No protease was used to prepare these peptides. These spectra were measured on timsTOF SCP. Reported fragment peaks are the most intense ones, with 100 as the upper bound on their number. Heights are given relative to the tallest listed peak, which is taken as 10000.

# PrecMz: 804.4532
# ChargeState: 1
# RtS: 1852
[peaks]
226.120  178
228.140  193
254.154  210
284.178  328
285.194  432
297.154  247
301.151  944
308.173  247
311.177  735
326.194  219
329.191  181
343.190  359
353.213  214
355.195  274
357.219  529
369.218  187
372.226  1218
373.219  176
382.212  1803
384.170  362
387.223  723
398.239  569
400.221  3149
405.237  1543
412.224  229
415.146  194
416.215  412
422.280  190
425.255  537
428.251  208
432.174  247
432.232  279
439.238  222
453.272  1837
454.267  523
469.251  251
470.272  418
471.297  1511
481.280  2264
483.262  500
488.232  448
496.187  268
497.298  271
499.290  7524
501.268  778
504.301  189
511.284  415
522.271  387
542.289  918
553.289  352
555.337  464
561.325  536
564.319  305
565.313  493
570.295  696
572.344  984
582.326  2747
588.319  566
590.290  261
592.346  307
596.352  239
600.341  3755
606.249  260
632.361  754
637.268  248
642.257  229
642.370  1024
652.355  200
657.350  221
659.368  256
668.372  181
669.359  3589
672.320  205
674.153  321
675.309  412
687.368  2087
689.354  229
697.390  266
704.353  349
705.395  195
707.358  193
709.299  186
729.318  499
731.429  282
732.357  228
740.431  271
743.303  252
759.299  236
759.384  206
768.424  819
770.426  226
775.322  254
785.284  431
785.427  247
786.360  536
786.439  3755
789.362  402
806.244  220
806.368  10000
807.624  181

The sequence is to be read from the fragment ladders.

For precursor m/z 804.4532 and charge 1+: neutral mass 803.446 Da.

y series | from C-terminus | start H2O + H+ (19.018):
y? 405.237: +386.219 = unidentified residues
y? 504.301: +99.064 = V
y? 561.325: +57.024 = G
y? 632.361: +71.036 = A
End of the y ladder to MH+: 172.09 = possibly A + T (order not shown)

The b series is read from the N-terminus and starts from a proton (1.007):
b? 301.151: +300.144 = unidentified residues
b? 400.221: +99.070 = V
b? 499.290: +99.069 = V
b? 600.341: +101.051 = T
b? 687.368: +87.027 = S
MH+ - H2O - last b ion: 99.07 = V

Partial sequence: (172.09 Da)AGVVTSV.

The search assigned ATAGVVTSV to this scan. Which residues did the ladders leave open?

AT accounts for the 172.09 gap (calc. 172.085).
Whole peptide: calculated 803.439 Da, measured 803.446.

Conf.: 99%
Peak identities: {"b4": 301.15, "internal-GVVT": 357.22, "a5": 372.23, "b5-H2O": 382.21, "y4-H2O": 387.22, "b5": 400.22, "y4": 405.24, "a6": 471.30, "b6-H2O": 481.28, "b6": 499.29, "y5": 504.30, "y6": 561.33, "a7": 572.34, "b7-H2O": 582.33, "b7": 600.34, "y7": 632.36, "a8": 659.37, "b8-H2O": 669.36, "b8": 687.37, "parent-H2O": 786.44}